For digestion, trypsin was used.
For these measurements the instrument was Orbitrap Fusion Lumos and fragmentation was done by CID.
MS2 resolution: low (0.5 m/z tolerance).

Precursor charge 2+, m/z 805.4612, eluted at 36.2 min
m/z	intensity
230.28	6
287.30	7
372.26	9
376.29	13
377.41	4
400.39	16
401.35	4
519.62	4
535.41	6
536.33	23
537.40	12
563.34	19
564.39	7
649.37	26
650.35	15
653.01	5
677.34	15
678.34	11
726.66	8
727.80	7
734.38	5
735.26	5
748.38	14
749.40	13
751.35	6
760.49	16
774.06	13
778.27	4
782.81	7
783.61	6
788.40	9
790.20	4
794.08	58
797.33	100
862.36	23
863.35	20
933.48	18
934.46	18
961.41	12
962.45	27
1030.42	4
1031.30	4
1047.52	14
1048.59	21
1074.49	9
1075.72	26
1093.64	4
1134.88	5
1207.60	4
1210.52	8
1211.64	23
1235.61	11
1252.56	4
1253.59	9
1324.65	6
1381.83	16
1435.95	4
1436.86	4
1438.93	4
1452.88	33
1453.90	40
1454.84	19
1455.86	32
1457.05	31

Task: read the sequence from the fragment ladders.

At charge 2+, a precursor m/z of 805.4612 gives a neutral mass of 1608.908 Da.

y series (read from the C-terminus; start 19.018, water plus a proton):
y1 376.29: +357.27 = K(+229.16)
y2 536.33: +160.04 = C(+57.02)
y3 649.37: +113.04 = L/I
y4 748.38: +99.01 = V
y6 933.48: +185.10 = a mass that would fit A + N, or G + Q
y7 1047.52: +114.04 = N
y8 1210.52: +163.00 = Y
The last y ion falls 399.40 short of MH+, which corresponds to a mass that would fit A + V, or G + L/I, after taking off the terminal +229.16

b series | from N-terminus | start H+ (1.007):
b1 287.30: +286.29 = G with the terminal +229.16
b2 400.39: +113.09 = L/I
b3 563.34: +162.95 = Y
b4 677.34: +114.00 = N
b5 734.38: +57.04 = G
b6 862.36: +127.98 = Q
b7 961.41: +99.05 = V
b8 1074.49: +113.08 = L/I
MH+ minus water minus the last b ion: 517.41 = a mass that would fit C(+57.02) + K(+229.16)

[TMT6plex]-GLYNGQVLC[Carbamidomethyl]K[TMT6plex] matches; calculated mass 1608.906 Da. Caveat: nothing in these steps tells L from I.

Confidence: 99%
Ions assigned: 287.30 (b1); 372.26 (a2); 376.29 (y1); 377.41 (y1 13C); 400.39 (b2); 401.35 (b2 13C); 535.41 (a3); 536.33 (y2); 563.34 (b3); 564.39 (b3 13C); 649.37 (y3); 650.35 (y3 13C); 677.34 (b4); 734.38 (b5); 748.38 (y4); 797.33 (p-NH3^2); 862.36 (b6); 933.48 (y6); 961.41 (b7); 1047.52 (y7); 1074.49 (b8); 1210.52 (y8)